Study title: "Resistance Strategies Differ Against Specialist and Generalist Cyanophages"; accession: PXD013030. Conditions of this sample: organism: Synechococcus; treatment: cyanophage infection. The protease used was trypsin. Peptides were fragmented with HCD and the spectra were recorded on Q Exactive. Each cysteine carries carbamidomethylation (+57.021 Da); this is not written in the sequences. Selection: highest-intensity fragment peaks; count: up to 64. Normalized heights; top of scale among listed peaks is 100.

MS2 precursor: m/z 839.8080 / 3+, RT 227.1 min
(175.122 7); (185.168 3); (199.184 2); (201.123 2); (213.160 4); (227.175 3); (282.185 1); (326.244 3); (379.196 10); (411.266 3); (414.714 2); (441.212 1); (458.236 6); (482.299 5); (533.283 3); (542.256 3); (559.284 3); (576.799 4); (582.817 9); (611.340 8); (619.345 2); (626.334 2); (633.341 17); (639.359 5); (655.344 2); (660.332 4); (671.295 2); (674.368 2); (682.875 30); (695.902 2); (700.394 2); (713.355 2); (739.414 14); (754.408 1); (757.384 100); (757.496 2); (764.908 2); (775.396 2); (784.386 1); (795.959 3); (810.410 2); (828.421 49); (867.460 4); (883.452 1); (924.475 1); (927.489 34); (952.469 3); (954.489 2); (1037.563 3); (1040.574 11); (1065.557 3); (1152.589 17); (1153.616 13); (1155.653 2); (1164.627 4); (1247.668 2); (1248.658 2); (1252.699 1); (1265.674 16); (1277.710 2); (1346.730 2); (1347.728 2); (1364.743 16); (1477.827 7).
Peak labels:
757.384,y7
828.421,y8
927.489,y9
1152.589,b11
1265.674,b12
1364.743,b13
1040.574,y10
379.196,y7++
611.340,b6
1477.827,b14
458.236,y4
482.299,b5
660.332,y6
867.460,b8
213.160,int. LV
227.175,int. LL
559.284,y5
542.256,y5-NH3
1037.563,b10
326.244,int. LVL
414.714,y8++
1347.728,b13-NH3
810.410,y8-H2O
201.123,b2
1346.730,b13-H2O
1248.658,b12-NH3
1247.668,b12-H2O
924.475,b9
441.212,y4-NH3
Top candidate: LSPLAEQQGLDLVLLVAPTTPADR
Confidence in the match: firm
Formula: C112H189N29O36
Calculated monoisotopic mass: 2516.3850 Da
Cleavages seen: 16 of 23
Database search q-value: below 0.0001
Observed mass: 2516.402 Da